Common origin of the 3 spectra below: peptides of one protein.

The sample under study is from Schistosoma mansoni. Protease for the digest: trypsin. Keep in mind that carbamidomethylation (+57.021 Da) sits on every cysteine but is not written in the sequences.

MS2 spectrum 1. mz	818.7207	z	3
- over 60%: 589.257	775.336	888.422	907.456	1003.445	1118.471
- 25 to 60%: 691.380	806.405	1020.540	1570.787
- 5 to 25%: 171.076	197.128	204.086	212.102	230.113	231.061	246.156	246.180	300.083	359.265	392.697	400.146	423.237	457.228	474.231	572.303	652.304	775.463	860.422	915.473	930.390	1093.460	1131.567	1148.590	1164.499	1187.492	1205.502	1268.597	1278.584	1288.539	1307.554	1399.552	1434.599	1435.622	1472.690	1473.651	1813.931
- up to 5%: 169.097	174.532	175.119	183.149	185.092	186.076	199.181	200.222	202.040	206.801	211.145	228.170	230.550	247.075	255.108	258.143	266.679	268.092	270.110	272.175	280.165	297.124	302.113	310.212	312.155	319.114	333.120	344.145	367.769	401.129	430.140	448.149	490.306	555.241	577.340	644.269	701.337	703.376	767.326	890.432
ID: DRTTDWLDDSTQLTDNSMIVK (99%)
Marked peaks: 212.102 -> internal TQ-H2O; 228.170 -> y2-H2O; 230.113 -> internal TQ; 231.061 -> internal DD; 246.180 -> y2; 255.108 -> b2-NH3; 280.165 -> y5-H2O^2+; 302.113 -> internal DW; 333.120 -> internal NSM; 344.145 -> internal LDD; 359.265 -> y3; 448.149 -> internal DNSM; 474.231 -> b4; 490.306 -> y4; 577.340 -> y5; 589.257 -> b5; 691.380 -> y6; 775.336 -> b6; 806.405 -> y7; 860.422 -> a7; 888.422 -> b7; 890.432 -> y8-NH3; 907.456 -> y8; 1003.445 -> b8; 1020.540 -> y9; 1118.471 -> b9; 1131.567 -> y10-NH3; 1148.590 -> y10; 1187.492 -> b10-H2O; 1205.502 -> b10; 1288.539 -> b11-H2O; 1434.599 -> b12

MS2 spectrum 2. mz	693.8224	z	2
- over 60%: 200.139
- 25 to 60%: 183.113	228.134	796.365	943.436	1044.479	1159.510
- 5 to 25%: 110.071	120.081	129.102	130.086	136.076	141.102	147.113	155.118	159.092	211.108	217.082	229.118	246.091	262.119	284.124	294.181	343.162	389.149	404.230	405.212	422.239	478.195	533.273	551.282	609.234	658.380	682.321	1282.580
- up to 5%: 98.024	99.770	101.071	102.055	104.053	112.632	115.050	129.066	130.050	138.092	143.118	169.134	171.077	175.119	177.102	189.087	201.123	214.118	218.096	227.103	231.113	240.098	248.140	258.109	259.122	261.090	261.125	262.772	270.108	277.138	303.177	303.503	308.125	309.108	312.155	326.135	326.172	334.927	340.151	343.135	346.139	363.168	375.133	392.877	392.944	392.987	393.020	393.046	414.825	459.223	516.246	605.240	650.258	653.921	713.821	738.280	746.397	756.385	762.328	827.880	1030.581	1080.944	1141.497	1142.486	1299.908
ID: NLDTFNMEQFK (99%)
Marked peaks: 101.071 -> immonium Q; 102.055 -> immonium E; 104.053 -> immonium M; 120.081 -> immonium F; 129.102 -> y1-H2O; 130.086 -> y1-NH3; 147.113 -> y1; 189.087 -> internal DT-CO; 200.139 -> a2; 201.123 -> internal LD-CO; 211.108 -> b2-NH3; 217.082 -> internal DT; 218.096 -> internal NM-CO; 228.134 -> b2; 229.118 -> internal LD; 240.098 -> internal EQ-H2O; 246.091 -> internal NM; 258.109 -> internal EQ; 261.090 -> internal ME; 262.119 -> internal FN; 294.181 -> y2; 326.135 -> b3-NH3; 343.162 -> b3; 363.168 -> internal TFN; 375.133 -> internal NME; 389.149 -> internal MEQ; 404.230 -> y3-H2O; 405.212 -> y3-NH3; 422.239 -> y3; 478.195 -> internal DTFN; 533.273 -> y4-H2O; 551.282 -> y4; 682.321 -> y5; 796.365 -> y6; 943.436 -> y7; 1044.479 -> y8; 1141.497 -> y9-H2O; 1142.486 -> y9-NH3; 1159.510 -> y9

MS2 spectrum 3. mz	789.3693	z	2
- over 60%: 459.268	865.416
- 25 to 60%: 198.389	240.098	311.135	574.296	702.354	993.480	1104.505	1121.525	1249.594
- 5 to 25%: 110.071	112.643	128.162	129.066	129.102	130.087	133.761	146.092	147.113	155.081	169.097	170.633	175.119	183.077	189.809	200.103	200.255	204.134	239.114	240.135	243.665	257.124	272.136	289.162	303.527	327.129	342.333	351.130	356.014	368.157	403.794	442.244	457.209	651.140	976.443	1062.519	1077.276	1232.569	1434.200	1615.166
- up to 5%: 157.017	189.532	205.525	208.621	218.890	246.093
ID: EAQQQQYQDGINR (99%)
Marked peaks: 175.119 -> y1; 183.077 -> b2-H2O; 200.103 -> internal AQ; 257.124 -> internal QQ; 272.136 -> y2-NH3; 289.162 -> y2; 311.135 -> b3-H2O; 442.244 -> y4-NH3; 457.209 -> b4; 459.268 -> y4; 574.296 -> y5; 702.354 -> y6; 865.416 -> y7; 976.443 -> y8-NH3; 993.480 -> y8; 1104.505 -> y9-NH3; 1121.525 -> y9; 1232.569 -> y10-NH3; 1249.594 -> y10

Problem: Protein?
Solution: Secreted phosphoprotein 1 (A0A5K4FAZ4).

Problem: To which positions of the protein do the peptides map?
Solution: EAQQQQYQDGINR (37-49), DRTTDWLDDSTQLTDNSMIVK (139-159), NLDTFNMEQFK (184-194).

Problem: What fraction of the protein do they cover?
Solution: 45 out of 231 residues (19%).